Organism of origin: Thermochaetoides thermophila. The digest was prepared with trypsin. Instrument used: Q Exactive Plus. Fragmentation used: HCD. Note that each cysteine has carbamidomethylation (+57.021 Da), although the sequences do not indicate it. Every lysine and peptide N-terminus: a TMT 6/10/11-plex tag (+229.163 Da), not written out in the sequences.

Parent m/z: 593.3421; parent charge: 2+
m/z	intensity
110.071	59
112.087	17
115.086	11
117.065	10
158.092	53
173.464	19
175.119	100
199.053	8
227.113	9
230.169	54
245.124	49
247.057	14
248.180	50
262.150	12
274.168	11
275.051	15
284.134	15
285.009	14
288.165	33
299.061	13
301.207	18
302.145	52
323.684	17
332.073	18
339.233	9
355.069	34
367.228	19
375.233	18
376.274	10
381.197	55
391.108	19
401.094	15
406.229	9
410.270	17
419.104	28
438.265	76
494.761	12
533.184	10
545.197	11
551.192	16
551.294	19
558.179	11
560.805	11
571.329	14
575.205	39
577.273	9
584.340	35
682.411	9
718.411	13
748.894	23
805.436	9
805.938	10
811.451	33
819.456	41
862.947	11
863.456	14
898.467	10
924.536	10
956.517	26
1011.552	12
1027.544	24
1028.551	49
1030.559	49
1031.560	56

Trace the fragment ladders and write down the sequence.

The precursor at m/z 593.3421 with charge 2+ has a neutral mass of 1184.670 Da.

From the C-terminus, the y series, with water plus one proton (19.018) as its origin:
y1 175.119: +156.101 = R
y2 262.150: +87.031 = S
y3 375.233: +113.083 = L/I
y? 718.411: +343.178 = a gap, not read here
y? 819.456: +101.045 = T
What is left from the last y ion to MH+: 366.22 = H with the terminal +229.16

b series, read from the N-terminus, beginning at a proton (1.007):
b1 367.228: +366.221 = H with the terminal +229.16
b? 682.411: +315.183 = a gap, not read here
b? 811.451: +129.040 = E
b? 924.536: +113.085 = L/I
Whole peptide (MH+, less water) minus the last b ion: 243.13 = maybe R + S; order not shown

Joining the ladders at b 682.411 and y 718.411: 214.14 = maybe L/I + T; order not shown

Putting the steps together: HT<214.14>ELSR. This is not a full sequence. L = Leu or Ile.

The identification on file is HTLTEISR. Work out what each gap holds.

214.14 = LT (calculated 214.132)
Calculated mass 1184.672 Da; observed 1184.670 Da.

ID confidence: 99%
Ion assignments: 110.071 -> imm(H); 112.087 -> imm(R-NH3); 158.092 -> y1-NH3; 175.119 -> y1; 230.169 -> cleaved tag; 245.124 -> y2-NH3; 262.150 -> y2; 339.233 -> a1; 367.228 -> b1; 375.233 -> y3; 406.229 -> b5++; 584.340 -> parent-H2O++; 682.411 -> b4; 718.411 -> y6; 811.451 -> b5; 819.456 -> y7; 924.536 -> b6